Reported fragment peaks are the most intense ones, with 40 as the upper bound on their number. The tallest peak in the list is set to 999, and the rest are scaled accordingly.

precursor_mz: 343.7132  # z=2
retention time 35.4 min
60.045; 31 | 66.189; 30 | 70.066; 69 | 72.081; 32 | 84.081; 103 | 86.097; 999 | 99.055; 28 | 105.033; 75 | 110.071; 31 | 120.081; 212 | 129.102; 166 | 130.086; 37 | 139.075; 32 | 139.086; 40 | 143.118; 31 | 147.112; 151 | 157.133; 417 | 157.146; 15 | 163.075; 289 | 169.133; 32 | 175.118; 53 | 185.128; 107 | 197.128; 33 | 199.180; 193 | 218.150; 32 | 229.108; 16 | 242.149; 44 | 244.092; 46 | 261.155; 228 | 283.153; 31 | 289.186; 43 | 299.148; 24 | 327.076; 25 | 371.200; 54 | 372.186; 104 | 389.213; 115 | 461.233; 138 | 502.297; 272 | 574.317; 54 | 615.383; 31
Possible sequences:
1. ALIQGGK 0.99
PTMs: none | Mass error: -0.6 ppm | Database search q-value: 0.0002 | Protein: Pumilio homology domain family member 6 (PUF6, Q04373) | Precursor neutral mass: 685.412 Da
Fragment assignments:
147.112  y1
261.155  y3
389.213  y4
502.297  y5
615.383  y6
185.128  b2
129.102  y1-H2O
130.086  y1-NH3
371.200  y4-H2O
372.186  y4-NH3
157.133  a2
242.149  int(IQ)
84.081  K-NH3 immonium
86.097  L/I immonium

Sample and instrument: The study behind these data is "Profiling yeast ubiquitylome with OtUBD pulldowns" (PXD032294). The origin of the sample is Saccharomyces cerevisiae. The sample: material: whole cell lysate, affinity pulldown eluate; medium: YPD; time: mid-exponential phase. The peptides come from proteins digested with trypsin. The peptides were measured on Q Exactive.